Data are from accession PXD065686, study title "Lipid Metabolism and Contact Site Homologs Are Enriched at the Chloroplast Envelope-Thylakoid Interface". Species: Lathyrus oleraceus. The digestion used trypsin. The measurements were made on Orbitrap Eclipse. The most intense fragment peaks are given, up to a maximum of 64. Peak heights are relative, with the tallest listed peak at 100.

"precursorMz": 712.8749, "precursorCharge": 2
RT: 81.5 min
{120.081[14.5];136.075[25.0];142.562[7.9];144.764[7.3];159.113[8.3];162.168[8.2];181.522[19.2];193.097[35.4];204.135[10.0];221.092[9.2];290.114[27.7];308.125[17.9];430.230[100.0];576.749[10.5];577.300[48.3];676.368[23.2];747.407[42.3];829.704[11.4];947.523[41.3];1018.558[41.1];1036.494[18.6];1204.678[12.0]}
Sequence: GYSVASLAVFPGEK (near certain)
Mods: none
Formula: C66H101N15O20
Precursor mass error: +0.4 ppm
Explained intensity: 79%
Organism: Pisum sativum
Stretches of unproven order: G1-Y2, S6-L7, P11-K14
Peak assignments: 430.230 is y4, 577.300 is y5, 747.407 is y7, 947.523 is y9, 1018.558 is y10, 193.097 is a2, 290.114 is b3-H2O, 136.075 is imm Y, 676.368 is y6, 308.125 is b3, 120.081 is imm F, 221.092 is b2